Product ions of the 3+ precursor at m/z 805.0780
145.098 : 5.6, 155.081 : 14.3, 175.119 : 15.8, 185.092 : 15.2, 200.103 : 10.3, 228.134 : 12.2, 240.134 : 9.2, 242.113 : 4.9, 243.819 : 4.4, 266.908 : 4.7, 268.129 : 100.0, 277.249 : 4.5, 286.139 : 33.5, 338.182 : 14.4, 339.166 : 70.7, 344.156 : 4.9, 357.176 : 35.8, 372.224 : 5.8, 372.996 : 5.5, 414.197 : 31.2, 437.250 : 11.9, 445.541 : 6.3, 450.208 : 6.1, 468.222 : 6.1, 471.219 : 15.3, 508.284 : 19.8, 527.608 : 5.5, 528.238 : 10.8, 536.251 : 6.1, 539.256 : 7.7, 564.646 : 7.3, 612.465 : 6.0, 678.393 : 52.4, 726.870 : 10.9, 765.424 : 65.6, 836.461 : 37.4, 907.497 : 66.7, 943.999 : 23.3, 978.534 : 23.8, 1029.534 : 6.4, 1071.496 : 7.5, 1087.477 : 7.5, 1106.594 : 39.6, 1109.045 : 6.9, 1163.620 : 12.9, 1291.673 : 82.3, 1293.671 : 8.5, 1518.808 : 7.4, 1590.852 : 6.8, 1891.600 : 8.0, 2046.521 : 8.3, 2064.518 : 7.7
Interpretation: [+42.0106]-AATAGGGPGAAAGAVGAGGAAAASGLAVYR
Match confidence: 99%
Runners-up: none close
Formula: C102H165N33O35
Monoisotopic mass: 2412.2146 Da
Precursor error: -1.0 ppm
Bonds covered: 19 of 29
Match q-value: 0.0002
Source protein: SWI/SNF complex subunit SMARCC1 (Smarcc1, P97496)
Organism: Mus musculus
Residues whose order the peaks leave open: A1-A2, P8-A12, G13-V15, G16-A17, G19-A20, G25-L26
Assignments:
int(GP): 155.081
y_1: 175.119
b_2: 185.092
int(GAA): 200.103
int(GAV): 228.134
b_3-H2O: 268.129
b_3: 286.139
y_2: 338.182
b_4-H2O: 339.166
b_4: 357.176
b_5: 414.197
y_3: 437.250
b_6: 471.219
y_4: 508.284
b_7: 528.238
y_6: 678.393
y_7: 765.424
y_8: 836.461
y_9: 907.497
y_10: 978.534
y_12: 1106.594
y_13: 1163.620
y_15: 1291.673
y_18: 1518.808

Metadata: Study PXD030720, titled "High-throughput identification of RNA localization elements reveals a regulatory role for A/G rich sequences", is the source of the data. The sample analysed here came from Mus musculus. Sample details: material: RNA pull-down eluate from differentiated neuronal cell lysate; extract: desthiobiotinylated RNA affinity purification. Digestion of the proteins employed trypsin. Spectra were acquired on Q Exactive HF. Fragment m/z values are singly charged equivalents where a charge could be assigned, and as recorded otherwise.